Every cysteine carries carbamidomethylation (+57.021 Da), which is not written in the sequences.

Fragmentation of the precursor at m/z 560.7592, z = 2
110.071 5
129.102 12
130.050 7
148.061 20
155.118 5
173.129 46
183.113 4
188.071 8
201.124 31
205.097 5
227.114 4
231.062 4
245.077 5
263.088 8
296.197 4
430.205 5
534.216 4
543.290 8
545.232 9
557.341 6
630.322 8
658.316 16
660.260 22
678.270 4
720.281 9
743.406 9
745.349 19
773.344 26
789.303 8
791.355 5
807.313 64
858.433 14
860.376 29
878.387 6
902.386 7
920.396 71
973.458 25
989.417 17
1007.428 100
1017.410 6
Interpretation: LSISRADDDE, probability 99%
Mods: none
Error: -0.5 ppm
Matched intensity: 70%
Cleavages seen: 8 of 9
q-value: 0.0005
From protein: Brix domain-containing protein ZK795.3 (ZK795.3, O62518)
Precursor neutral mass: 1119.504 Da
Order not fixed by the main ion series: A6-D7
Annotation: y1-H2O = 130.050, y1 = 148.061, a2 = 173.129, b2-H2O = 183.113, b2 = 201.124, internal DD = 231.062, y2-H2O = 245.077, y2 = 263.088, b3-H2O = 296.197, internal SRAD = 430.205, b5 = 557.341, y6 = 720.281, b7 = 743.406, y7-H2O = 789.303, y7 = 807.313, b8 = 858.433, y8-H2O = 902.386, y8 = 920.396, b9 = 973.458, y9-H2O = 989.417, y9 = 1007.428

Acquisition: The sample is from Caenorhabditis elegans. Recorded for this sample: strain: syp-4::ha(ie29); gfp::cosa-1(meIs8); genotype: HA-tagged SYP-4, GFP-tagged COSA-1; material: meiotic nuclei from germline; time: young adult (48 hours after L1); medium: peptone-enriched nematode growth medium with E. coli OP50; treatment: bait: anti-HA antibody (SYP-4::HA); extract: anti-HA immunoprecipitation, in-gel digestion. Digestion of the proteins employed chymotrypsin.